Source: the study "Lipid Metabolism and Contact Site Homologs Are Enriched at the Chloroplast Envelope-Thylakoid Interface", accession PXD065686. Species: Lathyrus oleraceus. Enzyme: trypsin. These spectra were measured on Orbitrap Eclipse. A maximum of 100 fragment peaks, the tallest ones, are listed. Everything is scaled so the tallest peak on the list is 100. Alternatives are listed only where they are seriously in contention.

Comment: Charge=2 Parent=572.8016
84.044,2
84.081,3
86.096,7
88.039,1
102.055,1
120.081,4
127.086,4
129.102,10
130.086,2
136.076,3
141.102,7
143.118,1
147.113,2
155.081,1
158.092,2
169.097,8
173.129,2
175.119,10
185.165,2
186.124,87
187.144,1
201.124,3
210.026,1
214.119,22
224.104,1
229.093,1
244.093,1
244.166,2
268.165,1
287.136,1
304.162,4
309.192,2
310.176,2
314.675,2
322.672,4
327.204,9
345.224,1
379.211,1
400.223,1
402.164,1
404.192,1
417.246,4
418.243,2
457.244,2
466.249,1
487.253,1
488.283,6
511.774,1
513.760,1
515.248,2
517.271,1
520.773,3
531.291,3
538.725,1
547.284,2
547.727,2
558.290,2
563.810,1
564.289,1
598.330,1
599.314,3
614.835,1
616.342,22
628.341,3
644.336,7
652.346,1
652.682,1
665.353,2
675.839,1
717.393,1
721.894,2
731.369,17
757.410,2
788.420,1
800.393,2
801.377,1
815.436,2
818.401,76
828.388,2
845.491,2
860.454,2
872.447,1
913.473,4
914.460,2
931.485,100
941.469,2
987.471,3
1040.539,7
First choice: NVLSDQALER (prob. 0.99)
Modifications: none | Monoisotopic mass: 1143.5884 Da | Precursor error: +0.2 ppm | Matched intensity: 75% | Cleavages seen: 8 of 9 | Species: Pisum sativum | Observed mass: 1143.589 Da
Fragment assignments: {"84.044": "E-H2O immonium", "86.096": "L/I immonium", "88.039": "D immonium", "102.055": "E immonium", "158.092": "y(1)-NH3", "173.129": "int(LS-CO)", "175.119": "y(1)", "186.124": "a(2)", "201.124": "int(LS)", "214.119": "b(2)", "244.093": "int(DQ)", "287.136": "y(2)-NH3", "304.162": "y(2)", "309.192": "b(3)-H2O", "310.176": "b(3)-NH3", "327.204": "b(3)", "400.223": "y(3)-NH3", "402.164": "int(SDQA)", "417.246": "y(3)", "457.244": "y(8)-H2O++", "466.249": "y(8)++", "488.283": "y(4)", "564.289": "precursor-NH3++", "598.330": "y(5)-H2O", "599.314": "y(5)-NH3", "616.342": "y(5)", "731.369": "y(6)", "800.393": "y(7)-H2O", "801.377": "y(7)-NH3", "818.401": "y(7)", "913.473": "y(8)-H2O", "914.460": "y(8)-NH3", "931.485": "y(8)"}